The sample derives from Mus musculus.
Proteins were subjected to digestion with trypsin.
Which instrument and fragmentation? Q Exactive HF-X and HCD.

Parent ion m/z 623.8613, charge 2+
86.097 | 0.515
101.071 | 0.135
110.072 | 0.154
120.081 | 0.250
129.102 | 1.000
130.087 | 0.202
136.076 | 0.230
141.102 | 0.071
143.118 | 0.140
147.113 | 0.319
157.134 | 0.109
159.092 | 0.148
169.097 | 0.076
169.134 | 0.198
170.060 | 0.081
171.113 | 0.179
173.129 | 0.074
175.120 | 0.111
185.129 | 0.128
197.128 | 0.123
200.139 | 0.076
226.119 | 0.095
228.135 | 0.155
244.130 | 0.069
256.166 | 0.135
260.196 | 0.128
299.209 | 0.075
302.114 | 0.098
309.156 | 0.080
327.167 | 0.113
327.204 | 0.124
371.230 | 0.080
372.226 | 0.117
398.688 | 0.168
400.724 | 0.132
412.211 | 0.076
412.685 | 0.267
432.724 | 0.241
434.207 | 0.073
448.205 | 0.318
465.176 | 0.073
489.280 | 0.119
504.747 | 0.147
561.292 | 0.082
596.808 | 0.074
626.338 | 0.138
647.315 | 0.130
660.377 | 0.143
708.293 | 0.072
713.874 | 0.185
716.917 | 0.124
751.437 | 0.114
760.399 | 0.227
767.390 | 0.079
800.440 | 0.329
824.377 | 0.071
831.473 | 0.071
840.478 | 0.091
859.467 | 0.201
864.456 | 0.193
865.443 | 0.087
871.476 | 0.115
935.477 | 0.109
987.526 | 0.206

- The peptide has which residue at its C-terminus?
  K, that is, lysine.

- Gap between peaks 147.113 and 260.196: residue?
  The residue matching the gap of 113.083 is leucine or isoleucine (L/I), residue mass 113.084.

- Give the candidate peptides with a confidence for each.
  RDVEFLVQLK
P(correct): 99%
Runners-up: none found

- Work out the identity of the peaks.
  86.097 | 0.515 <imm L/I>
101.071 | 0.135 <imm Q>
110.072 | 0.154 <none>
120.081 | 0.250 <imm F>
129.102 | 1.000 <y_1-H2O+>
130.087 | 0.202 <y_1-NH3+>
136.076 | 0.230 <none>
141.102 | 0.071 <none>
143.118 | 0.140 <none>
147.113 | 0.319 <y_1+>
157.134 | 0.109 <none>
159.092 | 0.148 <none>
169.097 | 0.076 <none>
169.134 | 0.198 <none>
170.060 | 0.081 <none>
171.113 | 0.179 <none>
173.129 | 0.074 <none>
175.120 | 0.111 <none>
185.129 | 0.128 <none>
197.128 | 0.123 <none>
200.139 | 0.076 <none>
226.119 | 0.095 <none>
228.135 | 0.155 <none>
244.130 | 0.069 <none>
256.166 | 0.135 <none>
260.196 | 0.128 <y_2+>
299.209 | 0.075 <none>
302.114 | 0.098 <none>
309.156 | 0.080 <none>
327.167 | 0.113 <none>
327.204 | 0.124 <none>
371.230 | 0.080 <y_3-NH3+>
372.226 | 0.117 <none>
398.688 | 0.168 <none>
400.724 | 0.132 <none>
412.211 | 0.076 <none>
412.685 | 0.267 <none>
432.724 | 0.241 <none>
434.207 | 0.073 <none>
448.205 | 0.318 <none>
465.176 | 0.073 <none>
489.280 | 0.119 <none>
504.747 | 0.147 <none>
561.292 | 0.082 <none>
596.808 | 0.074 <none>
626.338 | 0.138 <none>
647.315 | 0.130 <b_5+>
660.377 | 0.143 <none>
708.293 | 0.072 <none>
713.874 | 0.185 <none>
716.917 | 0.124 <none>
751.437 | 0.114 <none>
760.399 | 0.227 <b_6+>
767.390 | 0.079 <none>
800.440 | 0.329 <none>
824.377 | 0.071 <none>
831.473 | 0.071 <a_7+>
840.478 | 0.091 <none>
859.467 | 0.201 <b_7+>
864.456 | 0.193 <none>
865.443 | 0.087 <none>
871.476 | 0.115 <none>
935.477 | 0.109 <none>
987.526 | 0.206 <b_8+>

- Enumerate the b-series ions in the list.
  b5, b6, b7 and b8.

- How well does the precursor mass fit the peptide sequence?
  Calc. m/z 623.8613, error -0.1 ppm.

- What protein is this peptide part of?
  Phosphatidylinositol 5-phosphate 4-kinase type-2 gamma (Pip4k2c, Q91XU3), residues 268 to 277.